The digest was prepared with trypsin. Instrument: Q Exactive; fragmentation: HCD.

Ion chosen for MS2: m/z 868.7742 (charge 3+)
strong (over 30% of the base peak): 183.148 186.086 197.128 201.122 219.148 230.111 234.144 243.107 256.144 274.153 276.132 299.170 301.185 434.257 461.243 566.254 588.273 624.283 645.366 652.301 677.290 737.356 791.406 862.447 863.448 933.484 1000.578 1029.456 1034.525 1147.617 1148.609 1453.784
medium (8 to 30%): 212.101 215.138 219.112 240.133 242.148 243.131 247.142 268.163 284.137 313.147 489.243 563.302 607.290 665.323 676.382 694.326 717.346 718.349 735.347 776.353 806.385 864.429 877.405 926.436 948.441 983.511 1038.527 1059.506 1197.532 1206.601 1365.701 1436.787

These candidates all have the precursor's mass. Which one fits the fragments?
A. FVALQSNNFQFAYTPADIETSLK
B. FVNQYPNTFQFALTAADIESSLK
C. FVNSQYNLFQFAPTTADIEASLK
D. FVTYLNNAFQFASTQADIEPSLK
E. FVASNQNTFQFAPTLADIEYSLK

B = FVNQYPNTFQFALTAADIESSLK.

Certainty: 98%
Annotated peaks:
219.15  a(2)
247.14  b(2)
313.15  int. PNT
434.26  y(4)
489.24  b(4)
563.30  y(5)
588.27  int. PNTFQ
652.30  b(5)
676.38  y(6)
791.41  y(7)
862.45  y(8)
863.45  y(8) isotope
933.48  y(9)
1034.53  y(10)
1147.62  y(11)
1365.70  y(13)